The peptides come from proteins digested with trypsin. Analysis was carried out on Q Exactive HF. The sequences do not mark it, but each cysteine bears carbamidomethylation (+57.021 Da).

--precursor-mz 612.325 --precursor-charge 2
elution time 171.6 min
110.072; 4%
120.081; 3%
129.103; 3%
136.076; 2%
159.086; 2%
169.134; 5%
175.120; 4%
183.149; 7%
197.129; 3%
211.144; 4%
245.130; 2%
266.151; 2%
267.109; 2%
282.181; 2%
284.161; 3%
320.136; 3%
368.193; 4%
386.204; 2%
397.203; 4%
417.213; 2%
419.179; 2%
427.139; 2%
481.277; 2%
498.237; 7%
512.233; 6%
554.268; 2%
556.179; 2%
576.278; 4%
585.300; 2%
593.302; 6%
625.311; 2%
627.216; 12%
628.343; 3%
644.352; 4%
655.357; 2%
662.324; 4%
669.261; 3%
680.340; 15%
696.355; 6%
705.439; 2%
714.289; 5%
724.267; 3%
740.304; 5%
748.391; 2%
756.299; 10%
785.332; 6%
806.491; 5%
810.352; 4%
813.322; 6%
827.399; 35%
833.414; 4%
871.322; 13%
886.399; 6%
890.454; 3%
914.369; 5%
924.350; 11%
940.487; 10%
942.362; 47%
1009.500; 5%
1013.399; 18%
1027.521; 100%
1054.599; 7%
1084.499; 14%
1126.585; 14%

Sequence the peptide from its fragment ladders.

The precursor is at m/z 612.325, its charge is 2+, and its neutral mass is 1222.635 Da.

y ladder as read from the C-terminus, with water plus a proton (19.018) as the base:
y1 175.120: +156.102 = R
y(n) 593.302: +418.182 = an unresolved gap
y(n) 680.340: +87.038 = S
y(n) 827.399: +147.059 = F
y(n) 940.487: +113.088 = L/I
y(n) 1027.521: +87.034 = S
y(n) 1126.585: +99.064 = V
Delta (MH+ - last y): 97.06 = P

b series (read from the N-terminus; start 1.007, a proton):
b2 197.129: +196.122 = possibly P + V
b3 284.161: +87.032 = S

The steps fix PVSLFS<418.182>R, where a mass stands for residues that they leave open. L stands for leucine or isoleucine, which have the same mass.

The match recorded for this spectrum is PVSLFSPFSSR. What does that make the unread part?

418.182 = PFSS (calculated 418.185)
Its calculated mass is 1222.635 Da, and the precursor gives 1222.635.

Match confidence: firm, 99%
Ion assignments:
1027.52 → y9
827.40 → y7
680.34 → y6
1126.59 → y10
940.49 → y8
593.30 → y5
169.13 → a2
1009.50 → y9-H2O
175.12 → y1
576.28 → y5-NH3
662.32 → y6-H2O
284.16 → b3
197.13 → b2
120.08 → Imm-F
266.15 → b3-H2O
245.13 → int(PF)